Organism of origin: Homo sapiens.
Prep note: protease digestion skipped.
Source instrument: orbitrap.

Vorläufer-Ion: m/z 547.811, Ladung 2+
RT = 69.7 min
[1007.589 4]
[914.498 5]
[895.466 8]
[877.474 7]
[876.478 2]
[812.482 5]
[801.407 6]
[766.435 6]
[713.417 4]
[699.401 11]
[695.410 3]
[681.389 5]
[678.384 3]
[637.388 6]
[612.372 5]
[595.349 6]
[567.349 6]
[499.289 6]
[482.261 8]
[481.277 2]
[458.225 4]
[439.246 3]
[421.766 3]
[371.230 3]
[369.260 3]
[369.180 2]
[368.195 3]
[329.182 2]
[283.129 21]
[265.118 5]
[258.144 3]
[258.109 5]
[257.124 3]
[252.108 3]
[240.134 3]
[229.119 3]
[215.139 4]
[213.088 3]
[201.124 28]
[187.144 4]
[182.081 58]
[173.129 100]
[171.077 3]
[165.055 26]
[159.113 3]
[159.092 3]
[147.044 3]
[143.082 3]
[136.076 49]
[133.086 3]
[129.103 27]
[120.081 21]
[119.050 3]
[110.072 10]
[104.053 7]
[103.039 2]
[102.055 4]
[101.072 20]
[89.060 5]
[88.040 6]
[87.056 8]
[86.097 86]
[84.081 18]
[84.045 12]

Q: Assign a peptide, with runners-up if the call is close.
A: SLQEKLLTY
Probability correct: 99%

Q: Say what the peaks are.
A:
182.081: y(1)
283.129: y(2)
637.388: y(5)
766.435: y(6)
1007.589: y(8)
201.124: b(2)
329.182: b(3)
458.225: b(4)
699.401: b(6)
812.482: b(7)
265.118: y(2)-H2O
876.478: y(7)-H2O
877.474: y(7)-NH3
681.389: b(6)-H2O
173.129: a(2)
187.144: internal LT-CO
215.139: internal LT
240.134: internal EK-H2O
258.109: internal QE
258.144: internal EK
371.230: internal EKL
499.289: internal LQEK
84.045: Imm-E-H2O
84.081: Imm-K-NH3
86.097: Imm-L/I
101.072: Imm-Q
102.055: Imm-E
136.076: Imm-Y

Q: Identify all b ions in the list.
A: b2, b3, b4, b6 and b7.

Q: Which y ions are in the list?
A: y1, y2, y5, y6 and y8.

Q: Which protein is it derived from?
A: Mitochondrial dynamics protein MIEF1 (MIEF1, Q9NQG6), residues 134 to 142.